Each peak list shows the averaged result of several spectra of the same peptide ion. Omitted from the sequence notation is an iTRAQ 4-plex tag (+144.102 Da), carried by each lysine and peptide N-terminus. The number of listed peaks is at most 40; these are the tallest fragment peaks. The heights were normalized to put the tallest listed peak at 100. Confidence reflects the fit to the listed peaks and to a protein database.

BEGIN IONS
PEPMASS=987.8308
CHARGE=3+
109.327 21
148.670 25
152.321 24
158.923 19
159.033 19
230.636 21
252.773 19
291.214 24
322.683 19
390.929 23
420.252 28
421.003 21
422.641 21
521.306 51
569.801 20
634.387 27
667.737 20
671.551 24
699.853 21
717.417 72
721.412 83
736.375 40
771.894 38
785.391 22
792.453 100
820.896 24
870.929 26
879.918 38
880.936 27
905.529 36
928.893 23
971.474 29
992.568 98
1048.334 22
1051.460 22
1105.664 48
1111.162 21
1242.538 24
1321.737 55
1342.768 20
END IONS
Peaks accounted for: 291.214 [y1]; 420.252 [y2]; 521.306 [y3]; 634.387 [y4]; 717.417 [b5-H3PO4]; 721.412 [y5]; 736.375 [b13-H3PO4++]; 771.894 [b14-H3PO4++]; 785.391 [b13++]; 792.453 [y6]; 820.896 [b14++]; 879.918 [b16-H3PO4++]; 905.529 [y7]; 928.893 [b16++]; 992.568 [y8]; 1105.664 [y9]; 1321.737 [y11]
Likeliest peptide: SSKGS(+79.97)PTGSSPNNASELSLASLTEK
How sure: 50%
Competing matches: SSKGSPTGSS(+79.97)PNNASELSLASLTEK 20%; S(+79.97)SKGSPTGSSPNNASELSLASLTEK 15%; SS(+79.97)KGSPTGSSPNNASELSLASLTEK 5%
The doubt is over which residue is modified.
Source protein: Cytospin-B (Specc1, Q5SXY1)
Protein positions: 351-375

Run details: Source species: Mus musculus. Method used for fragmentation: HCD.